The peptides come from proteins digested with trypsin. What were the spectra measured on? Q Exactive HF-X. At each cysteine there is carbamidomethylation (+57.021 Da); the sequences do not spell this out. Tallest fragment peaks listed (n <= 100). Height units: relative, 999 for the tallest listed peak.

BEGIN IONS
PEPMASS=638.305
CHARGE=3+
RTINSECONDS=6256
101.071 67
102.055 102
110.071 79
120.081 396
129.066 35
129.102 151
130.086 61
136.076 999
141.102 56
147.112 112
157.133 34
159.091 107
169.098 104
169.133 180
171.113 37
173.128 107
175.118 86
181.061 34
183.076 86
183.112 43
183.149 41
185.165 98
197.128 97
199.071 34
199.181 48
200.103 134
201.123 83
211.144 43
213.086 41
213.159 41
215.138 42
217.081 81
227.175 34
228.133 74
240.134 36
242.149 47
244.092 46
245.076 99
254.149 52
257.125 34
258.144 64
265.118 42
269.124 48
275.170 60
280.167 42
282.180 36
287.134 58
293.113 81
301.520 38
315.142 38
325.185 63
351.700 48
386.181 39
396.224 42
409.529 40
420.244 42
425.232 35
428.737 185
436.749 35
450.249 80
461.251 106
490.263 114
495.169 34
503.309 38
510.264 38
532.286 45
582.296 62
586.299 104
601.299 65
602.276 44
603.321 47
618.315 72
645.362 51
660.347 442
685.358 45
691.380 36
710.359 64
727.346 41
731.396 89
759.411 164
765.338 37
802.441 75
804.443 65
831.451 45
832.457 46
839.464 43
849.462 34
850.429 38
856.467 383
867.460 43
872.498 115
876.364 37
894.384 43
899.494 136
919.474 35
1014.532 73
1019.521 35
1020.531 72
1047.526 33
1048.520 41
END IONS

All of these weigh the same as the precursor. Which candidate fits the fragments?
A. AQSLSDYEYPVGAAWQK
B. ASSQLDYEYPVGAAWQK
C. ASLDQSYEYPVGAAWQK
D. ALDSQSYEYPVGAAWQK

A (AQSLSDYEYPVGAAWQK). Matched b and y ions: 16 for A, 14 for B, 14 for C and 14 for D.

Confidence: very strong, 99%
Fragment matches: 147.112 y1; 275.170 y2; 461.251 y3; 532.286 y4; 603.321 y5; 660.347 y6; 759.411 y7; 856.467 y8; 428.737 y8++; 1019.521 y9; 510.264 y9++; 200.103 b2; 287.134 b3; 602.276 b6; 765.338 b7; 894.384 b8; 129.102 y1-H2O; 130.086 y1-NH3; 258.144 y2-NH3; 586.299 y5-NH3; 183.076 b2-NH3; 269.124 b3-H2O; 876.364 b8-H2O; 129.066 internal GA; 169.133 internal PV-CO; 173.128 internal SL-CO; 183.112 internal SL-H2O; 197.128 internal PV; 201.123 internal SL; 228.133 internal VGA; 254.149 internal PVG; 265.118 internal YE-CO; 293.113 internal YE; 315.142 internal WQ; 325.185 internal PVGA; 386.181 internal AWQ; 396.224 internal PVGAA; 495.169 internal SDYE; 101.071 imm(Q); 102.055 imm(E); 136.076 imm(Y); 159.091 imm(W)